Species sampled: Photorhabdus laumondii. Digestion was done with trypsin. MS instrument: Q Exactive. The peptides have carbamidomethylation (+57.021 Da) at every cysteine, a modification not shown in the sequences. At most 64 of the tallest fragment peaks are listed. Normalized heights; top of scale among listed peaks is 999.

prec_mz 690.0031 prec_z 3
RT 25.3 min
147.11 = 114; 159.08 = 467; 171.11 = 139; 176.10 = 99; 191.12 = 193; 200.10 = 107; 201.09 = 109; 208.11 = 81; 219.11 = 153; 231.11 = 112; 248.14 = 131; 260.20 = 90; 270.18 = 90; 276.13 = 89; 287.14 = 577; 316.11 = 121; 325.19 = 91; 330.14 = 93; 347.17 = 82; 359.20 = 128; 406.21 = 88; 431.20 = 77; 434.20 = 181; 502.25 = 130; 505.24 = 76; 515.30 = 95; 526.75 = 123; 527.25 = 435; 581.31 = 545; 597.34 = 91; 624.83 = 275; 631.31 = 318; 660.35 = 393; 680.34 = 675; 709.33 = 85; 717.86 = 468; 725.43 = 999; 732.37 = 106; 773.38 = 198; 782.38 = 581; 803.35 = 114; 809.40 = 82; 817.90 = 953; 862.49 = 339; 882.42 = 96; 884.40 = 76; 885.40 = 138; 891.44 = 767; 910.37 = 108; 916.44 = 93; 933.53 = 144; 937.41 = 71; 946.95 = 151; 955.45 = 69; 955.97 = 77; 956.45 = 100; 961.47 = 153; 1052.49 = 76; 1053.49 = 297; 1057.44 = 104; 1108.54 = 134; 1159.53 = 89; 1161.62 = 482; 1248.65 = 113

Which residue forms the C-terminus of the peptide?
That is lysine (K).

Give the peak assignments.
147.11 [y1], 359.20 [y3], 515.30 [y4], 725.43 [y6], 862.49 [y7], 933.53 [y8], 1161.62 [y10], 581.31 [y10^2], 1248.65 [y11], 624.83 [y11^2], 660.35 [y12^2], 717.86 [y13^2], 782.38 [y14^2], 817.90 [y15^2], 891.44 [y16^2], 159.08 [b2], 287.14 [b3], 434.20 [b4], 505.24 [b5], 773.38 [y14-18^2], 882.42 [y16-18^2], 946.95 [y17-17^2], 406.21 [a4], 191.12 [int(FA-28)], 200.10 [int(AQ)], 201.09 [int(AE)], 219.11 [int(FA)], 248.14 [int(QF-28)], 276.13 [int(QF)], 316.11 [int(AED)], 347.17 [int(AQF)]

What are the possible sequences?
1. SAQFAEDASPMAHPIRPDK (prob. 99%)

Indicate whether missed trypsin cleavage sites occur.
The peptide contains none.